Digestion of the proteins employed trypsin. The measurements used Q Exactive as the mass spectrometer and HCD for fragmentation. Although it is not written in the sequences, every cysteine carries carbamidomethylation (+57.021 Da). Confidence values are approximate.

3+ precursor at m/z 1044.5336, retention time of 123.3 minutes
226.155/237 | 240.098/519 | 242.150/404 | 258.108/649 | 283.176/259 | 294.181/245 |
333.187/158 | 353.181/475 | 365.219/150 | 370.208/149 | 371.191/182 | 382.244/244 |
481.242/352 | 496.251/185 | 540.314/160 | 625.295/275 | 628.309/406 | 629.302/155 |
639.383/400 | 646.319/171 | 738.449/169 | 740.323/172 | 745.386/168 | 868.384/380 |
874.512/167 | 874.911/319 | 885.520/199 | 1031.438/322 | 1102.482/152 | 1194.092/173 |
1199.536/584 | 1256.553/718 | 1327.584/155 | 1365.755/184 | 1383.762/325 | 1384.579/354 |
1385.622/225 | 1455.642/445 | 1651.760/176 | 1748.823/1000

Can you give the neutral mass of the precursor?
3130.579 Da, which is the difference m/z − 1.00728 multiplied by 3.

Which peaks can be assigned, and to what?
226.155 -> internal-PK, 240.098 -> b(2)-H2O, 242.150 -> internal-QL, 258.108 -> b(2), 283.176 -> internal-GPK, 294.181 -> internal-VPP, 333.187 -> y(3), 353.181 -> b(3)-H2O, 365.219 -> internal-PPVA, 370.208 -> internal-QLQ, 371.191 -> b(3), 382.244 -> internal-GPKV, 481.242 -> b(4)-H2O, 496.251 -> y(4), 625.295 -> y(5), 628.309 -> b(5)-H2O, 629.302 -> b(5)-NH3, 646.319 -> b(5), 740.323 -> y(6), 745.386 -> b(6), 868.384 -> y(7), 874.911 -> y(17)^2+, 1031.438 -> y(8), 1102.482 -> y(9), 1194.092 -> y(24)^2+, 1199.536 -> y(10), 1256.553 -> y(11), 1327.584 -> y(12), 1365.755 -> b(13)-H2O, 1383.762 -> b(13), 1455.642 -> y(14), 1651.760 -> y(16), 1748.823 -> y(17)

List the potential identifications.
EQLQFVGSIGPKVPPVAGAGPAYQDEYGTR, secure

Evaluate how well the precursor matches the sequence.
The expected m/z is 1044.5314, making the error +2.1 ppm.

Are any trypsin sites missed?
Missed after K12; count 1.